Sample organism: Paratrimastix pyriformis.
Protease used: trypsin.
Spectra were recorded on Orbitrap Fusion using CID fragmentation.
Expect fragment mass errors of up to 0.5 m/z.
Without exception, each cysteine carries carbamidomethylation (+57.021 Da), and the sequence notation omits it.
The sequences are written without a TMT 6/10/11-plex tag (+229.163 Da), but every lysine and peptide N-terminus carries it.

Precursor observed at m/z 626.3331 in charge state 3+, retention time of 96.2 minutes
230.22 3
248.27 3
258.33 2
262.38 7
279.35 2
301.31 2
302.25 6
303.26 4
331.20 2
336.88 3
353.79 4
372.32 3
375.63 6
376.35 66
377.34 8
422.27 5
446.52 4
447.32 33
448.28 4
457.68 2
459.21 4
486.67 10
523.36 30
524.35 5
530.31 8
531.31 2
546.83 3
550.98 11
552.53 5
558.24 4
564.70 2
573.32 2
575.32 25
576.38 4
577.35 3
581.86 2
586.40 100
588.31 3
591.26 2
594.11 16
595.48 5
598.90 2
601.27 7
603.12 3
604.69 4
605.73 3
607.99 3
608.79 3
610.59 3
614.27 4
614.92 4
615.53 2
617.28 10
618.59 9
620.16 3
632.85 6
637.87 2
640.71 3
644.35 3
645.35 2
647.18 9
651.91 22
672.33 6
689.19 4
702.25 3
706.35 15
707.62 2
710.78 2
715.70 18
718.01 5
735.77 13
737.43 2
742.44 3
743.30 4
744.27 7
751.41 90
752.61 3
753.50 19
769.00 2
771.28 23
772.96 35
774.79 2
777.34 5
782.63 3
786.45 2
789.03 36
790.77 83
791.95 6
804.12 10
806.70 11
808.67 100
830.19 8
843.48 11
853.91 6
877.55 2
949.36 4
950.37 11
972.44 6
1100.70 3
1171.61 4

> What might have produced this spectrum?
DADLAGAEQAMQAK (firm, 99%)

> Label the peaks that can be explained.
376.35  y1
377.34  y1 isotope
447.32  y2
448.28  y2 isotope
486.67  b8++
550.98  b9++
575.32  y3
576.38  y3 isotope
586.40  b10++
617.28  y10++
644.35  b4
651.91  b11++
706.35  y4
715.70  b12++ or b5
751.41  b13++
777.34  y5
843.48  b7
972.44  b8
1100.70  b9
1171.61  b10

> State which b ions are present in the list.
b4, b7, b8, b9, b10, b11 and b13.

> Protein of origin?
Uncharacterized protein (PAPYR_629, A0ABQ8UZ27), residues 2445 to 2458.